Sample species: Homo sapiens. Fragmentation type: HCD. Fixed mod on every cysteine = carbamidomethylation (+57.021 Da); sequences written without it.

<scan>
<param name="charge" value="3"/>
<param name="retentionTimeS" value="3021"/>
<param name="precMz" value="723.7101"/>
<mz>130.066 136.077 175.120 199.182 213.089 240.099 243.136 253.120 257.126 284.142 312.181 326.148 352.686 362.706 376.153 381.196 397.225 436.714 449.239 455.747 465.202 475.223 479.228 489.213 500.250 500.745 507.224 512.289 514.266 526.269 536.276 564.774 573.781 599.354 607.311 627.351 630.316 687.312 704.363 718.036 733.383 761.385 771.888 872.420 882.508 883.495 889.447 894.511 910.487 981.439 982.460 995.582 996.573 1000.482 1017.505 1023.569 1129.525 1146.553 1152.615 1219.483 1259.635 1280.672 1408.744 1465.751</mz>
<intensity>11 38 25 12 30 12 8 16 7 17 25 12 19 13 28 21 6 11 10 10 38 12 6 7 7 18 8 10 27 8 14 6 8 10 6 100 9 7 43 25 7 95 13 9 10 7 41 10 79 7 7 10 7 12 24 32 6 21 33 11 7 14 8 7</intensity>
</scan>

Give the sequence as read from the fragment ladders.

The precursor has m/z 723.7101 and charge 3+, which gives a neutral mass of 2168.108 Da.

y ions, from the C-terminus, starting at water plus a proton (19.018):
y1 175.120: +156.102 = R
y2 312.181: +137.061 = H
y3 449.239: +137.058 = H
y4 536.276: +87.037 = S
y5 607.311: +71.035 = A
y6 704.363: +97.052 = P
y7 761.385: +57.022 = G
y8 889.447: +128.062 = Q
y9 1017.505: +128.058 = Q
y10 1146.553: +129.048 = E
y11 1259.635: +113.082 = L/I
From the last y ion to the intact peptide (MH+): 909.48 = an unresolved gap

b series | from N-terminus | start H+ (1.007):
b(n) 514.266: +513.259 = an unresolved gap
b(n) 627.351: +113.085 = L/I
b(n) 910.487: +283.136 = a gap consistent with P + W
b(n) 1023.569: +113.082 = L/I
b(n) 1152.615: +129.046 = E
b(n) 1280.672: +128.057 = Q
b(n) 1408.744: +128.072 = Q
b(n) 1465.751: +57.007 = G

These steps get as far as (513.259 Da)L(283.136 Da)LEQQGPASHHR, leaving the gaps open. I and L are not distinguished.

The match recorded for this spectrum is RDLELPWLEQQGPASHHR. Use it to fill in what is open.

The gap of 513.259 is RDLE, calculated 513.255.
The gap of 283.136 is PW, calculated 283.132.
Whole peptide: calculated 2168.088 Da, measured 2168.108.

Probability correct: 99%
Peak identities:
mz,ion
175.120,y1
312.181,y2
449.239,y3
536.276,y4
607.311,y5
704.363,y6
352.686,y6²⁺
761.385,y7
381.196,y7²⁺
889.447,y8
1017.505,y9
1146.553,y10
573.781,y10²⁺
1259.635,y11
630.316,y11²⁺
771.888,y13²⁺
514.266,b4
627.351,b5
362.706,b6²⁺
910.487,b7
455.747,b7²⁺
1023.569,b8
512.289,b8²⁺
1152.615,b9
1280.672,b10
1408.744,b11
1465.751,b12
733.383,b12²⁺
872.420,y8-NH3
436.714,y8-NH3²⁺
1000.482,y9-NH3
500.250,y9-H2O²⁺
500.745,y9-NH3²⁺
1129.525,y10-NH3
564.774,y10-H2O²⁺
599.354,a5
995.582,a8
718.036,precursor-NH3³⁺
243.136,int(LE)
257.126,int(QQ)
284.142,int(PW)
397.225,int(LPW)
526.269,int(ELPW)